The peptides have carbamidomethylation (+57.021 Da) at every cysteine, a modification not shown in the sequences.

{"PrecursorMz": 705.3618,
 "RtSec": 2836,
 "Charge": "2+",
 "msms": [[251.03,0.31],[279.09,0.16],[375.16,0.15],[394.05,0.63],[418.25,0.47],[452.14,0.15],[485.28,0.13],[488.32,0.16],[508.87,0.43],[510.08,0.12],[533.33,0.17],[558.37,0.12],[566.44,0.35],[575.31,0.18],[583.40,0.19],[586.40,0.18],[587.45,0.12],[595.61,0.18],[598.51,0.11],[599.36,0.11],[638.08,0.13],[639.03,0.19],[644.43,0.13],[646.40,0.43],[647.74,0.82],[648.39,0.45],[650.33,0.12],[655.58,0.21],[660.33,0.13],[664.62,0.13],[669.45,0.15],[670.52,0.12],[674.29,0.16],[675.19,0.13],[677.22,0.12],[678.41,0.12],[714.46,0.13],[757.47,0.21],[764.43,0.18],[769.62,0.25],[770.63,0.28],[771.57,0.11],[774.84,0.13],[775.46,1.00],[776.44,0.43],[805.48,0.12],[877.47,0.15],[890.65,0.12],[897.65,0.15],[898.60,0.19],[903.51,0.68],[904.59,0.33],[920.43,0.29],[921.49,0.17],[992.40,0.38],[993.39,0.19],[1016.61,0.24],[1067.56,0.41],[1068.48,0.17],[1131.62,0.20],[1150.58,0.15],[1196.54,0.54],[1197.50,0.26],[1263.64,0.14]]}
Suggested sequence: DYDLKEIDSAIK
Chance of being right: 99%
Formula: C62H100N14O23
Calculated mass: 1408.7086 Da
Precursor error: +0.3 ppm
Share of listed intensity explained: 50%
Backbone bonds with an ion: 10 of 11
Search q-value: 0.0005
Source protein: SRP-independent targeting protein 3 (PHO88, P38264)
Taxon: Saccharomyces cerevisiae
Observed mass: 1408.709 Da
Order taken from the database: S9-A10
Peak labels: 251.03 a2 | 279.09 b2 | 394.05 b3 | 418.25 y4 | 508.87 y9++ | 533.33 y5 | 566.44 y10++ | 646.40 y6 | 647.74 y11++ | 764.43 b6 | 775.46 y7 | 776.44 y7 isotope | 877.47 b7 | 903.51 y8 | 904.59 y8 isotope | 992.40 b8 | 993.39 b8 isotope | 1016.61 y9 | 1131.62 y10 | 1150.58 b10 | 1263.64 b11

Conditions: The sample was obtained from Saccharomyces cerevisiae. Recorded for this sample: material: cells; treatment: DSSO crosslinking 2.5 mM; extract: GFP-Trap pull-down. The digest was prepared with trypsin. Peptides were fragmented with CID and the spectra were recorded on LTQ Orbitrap Velos. Fragment masses are of low resolution, good to about 0.5 m/z.